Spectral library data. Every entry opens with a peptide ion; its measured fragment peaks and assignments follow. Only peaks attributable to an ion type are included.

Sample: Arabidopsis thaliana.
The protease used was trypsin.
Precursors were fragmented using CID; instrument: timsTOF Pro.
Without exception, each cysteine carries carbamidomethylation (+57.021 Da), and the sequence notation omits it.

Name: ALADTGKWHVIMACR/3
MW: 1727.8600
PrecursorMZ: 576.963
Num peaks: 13
287.174 21 int TGK
406.191 17 y3
490.759 25 b9²⁺
537.232 34 y4
629.329 19 y10²⁺
650.326 27 y5
679.861 24 y11²⁺
737.360 17 y12²⁺
749.376 63 y6
772.882 63 y13²⁺
820.412 22 y14-H2O²⁺
886.455 77 y7
1473.729 100 y12
Confidence in the match: 0.99

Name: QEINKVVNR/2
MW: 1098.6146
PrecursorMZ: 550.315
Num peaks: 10
365.228 10 y6²⁺
388.233 47 y3
467.232 22 b4-H2O
486.289 14 y8²⁺
487.307 83 y4
595.331 23 b5-H2O
615.398 47 y5
712.421 29 y6-NH3
729.444 86 y6
842.529 100 y7
Confidence in the match: 0.99